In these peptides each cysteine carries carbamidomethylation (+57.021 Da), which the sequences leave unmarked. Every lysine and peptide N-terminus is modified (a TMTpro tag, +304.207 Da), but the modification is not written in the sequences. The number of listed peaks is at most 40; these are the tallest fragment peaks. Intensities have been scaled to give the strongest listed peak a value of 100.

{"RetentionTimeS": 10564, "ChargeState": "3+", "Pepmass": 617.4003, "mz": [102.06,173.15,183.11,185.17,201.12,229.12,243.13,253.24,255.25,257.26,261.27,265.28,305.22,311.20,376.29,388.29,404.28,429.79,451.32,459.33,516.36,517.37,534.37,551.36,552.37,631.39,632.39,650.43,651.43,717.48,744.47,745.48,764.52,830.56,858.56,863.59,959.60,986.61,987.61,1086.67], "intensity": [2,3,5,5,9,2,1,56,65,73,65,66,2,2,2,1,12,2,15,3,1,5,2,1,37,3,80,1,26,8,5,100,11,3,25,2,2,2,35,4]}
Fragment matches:
- immonium E, 102.06
- VT-18 internal, 183.11
- VT internal, 201.12
- IE internal, 243.13
- whole tag, 305.22
- a1, 376.29
- b1, 404.28
- y1, 451.32
- b2, 517.37
- y2, 552.37
- b3, 632.39
- y3, 651.43
- a4, 717.48
- b4, 745.48
- y4, 764.52
- a5, 830.56
- b5, 858.56
- y5, 863.59
- a6, 959.60
- b6, 987.61
- b7, 1086.67
Peptide call: VLDLIEVLVTK 0.99
Calculated mass: 1849.1785 Da; Precursor error: +0.3 ppm; Cleavages seen: 10 of 10; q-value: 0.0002; Precursor neutral mass: 1849.179 Da; Order taken from the database: none

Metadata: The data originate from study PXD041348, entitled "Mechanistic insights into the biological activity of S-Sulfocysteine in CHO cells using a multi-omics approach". The origin of the sample is Cricetulus griseus. Sample details: run type: fraction series; strain: CHO-K1 GS; material: cells; extract: tryptic peptides, high pH reversed-phase fraction; fraction: fraction 4. For digestion, trypsin was used. Which instrument? timsTOF Pro.